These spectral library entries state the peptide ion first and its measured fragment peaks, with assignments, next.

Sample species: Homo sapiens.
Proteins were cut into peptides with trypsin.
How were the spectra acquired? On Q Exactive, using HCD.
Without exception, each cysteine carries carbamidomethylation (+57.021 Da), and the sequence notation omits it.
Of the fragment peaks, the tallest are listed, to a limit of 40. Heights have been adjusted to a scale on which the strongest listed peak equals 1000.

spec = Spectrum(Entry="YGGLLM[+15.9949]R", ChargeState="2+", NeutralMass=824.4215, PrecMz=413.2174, mzs=np.array([70.029,70.066,72.081,84.045,84.081,85.040,86.097,87.056,88.040,102.055,107.050,110.071,120.081,129.102,136.076,146.060,157.134,158.093,175.119,191.082,216.064,226.119,233.091,241.129,249.159,250.118,258.156,278.114,287.138,322.154,329.150,359.240,364.191,371.239,435.238,452.314,484.323,548.320,647.388,657.374]), intensities=np.array([93,286,303,90,89,94,994,204,461,83,68,38,108,82,971,244,88,87,416,102,57,86,271,87,61,1000,138,88,61,112,89,119,65,537,443,41,582,188,64,35]), ann=["","","","","","","imm. L/I","","","","","","","","imm. Y","","","y_1-NH3","y_1","","","","","","","a_3","y_2-CH4SO","b_3","","y_2","","","","y_3-CH4SO","y_3","","y_4-CH4SO","y_4","",""])
Reliability: 0.95